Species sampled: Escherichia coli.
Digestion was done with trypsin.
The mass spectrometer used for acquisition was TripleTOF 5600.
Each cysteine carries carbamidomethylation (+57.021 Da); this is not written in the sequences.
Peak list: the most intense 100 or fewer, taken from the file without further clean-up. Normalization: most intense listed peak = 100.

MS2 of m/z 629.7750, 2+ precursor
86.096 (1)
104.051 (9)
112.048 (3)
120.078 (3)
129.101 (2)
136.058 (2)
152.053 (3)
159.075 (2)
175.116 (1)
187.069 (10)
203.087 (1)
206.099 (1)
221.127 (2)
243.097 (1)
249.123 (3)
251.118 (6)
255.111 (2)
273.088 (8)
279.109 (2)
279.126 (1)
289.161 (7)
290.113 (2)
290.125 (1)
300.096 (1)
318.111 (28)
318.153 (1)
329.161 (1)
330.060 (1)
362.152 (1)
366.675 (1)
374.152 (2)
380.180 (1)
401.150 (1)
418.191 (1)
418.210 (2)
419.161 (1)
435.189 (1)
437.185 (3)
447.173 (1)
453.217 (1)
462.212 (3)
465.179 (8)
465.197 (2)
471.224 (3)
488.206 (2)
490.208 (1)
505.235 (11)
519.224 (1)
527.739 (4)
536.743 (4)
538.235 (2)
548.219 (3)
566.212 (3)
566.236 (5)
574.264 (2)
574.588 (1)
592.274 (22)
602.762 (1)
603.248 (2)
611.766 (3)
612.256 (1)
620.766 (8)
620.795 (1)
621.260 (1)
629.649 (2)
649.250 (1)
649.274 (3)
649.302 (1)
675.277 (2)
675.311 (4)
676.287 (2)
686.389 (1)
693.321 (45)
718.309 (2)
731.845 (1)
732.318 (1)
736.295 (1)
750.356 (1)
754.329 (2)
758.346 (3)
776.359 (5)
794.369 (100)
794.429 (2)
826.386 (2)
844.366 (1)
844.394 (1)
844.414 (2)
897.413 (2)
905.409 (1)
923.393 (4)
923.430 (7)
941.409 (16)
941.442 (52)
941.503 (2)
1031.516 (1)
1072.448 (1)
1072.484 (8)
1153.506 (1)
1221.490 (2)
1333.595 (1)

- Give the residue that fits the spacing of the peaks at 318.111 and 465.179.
  For a gap of 147.068, the match is phenylalanine (F), with residue mass 147.068.

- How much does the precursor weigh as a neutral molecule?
  1257.535 Da, from (m/z − 1.00728) × 2.

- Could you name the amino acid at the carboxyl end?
  Arginine, i.e. R.

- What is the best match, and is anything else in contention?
  DAMFTTSSENR - firm, 99%

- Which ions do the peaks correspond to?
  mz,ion
104.05,M immonium
120.08,F immonium
159.08,a2
175.12,y1
187.07,b2
203.09,internal-AM
249.12,internal-FT
289.16,y2
290.11,a3
300.10,b3-H2O
318.11,b3
418.21,y3
437.19,a4
447.17,b4-H2O
462.21,y8-H2O^2+
465.18,b4
471.22,y8^2+
488.21,y4-NH3
505.24,y4
527.74,y9-H2O^2+
536.74,y9^2+
538.24,a5
548.22,b5-H2O
566.24,b5
574.26,y5-H2O
592.27,y5
620.77,p-H2O^2+
621.26,p-NH3^2+
649.27,b6-H2O
675.31,y6-H2O
676.29,y6-NH3
693.32,y6
736.30,b7-H2O
776.36,y7-H2O
794.37,y7
923.43,y8-H2O
941.44,y8
1072.48,y9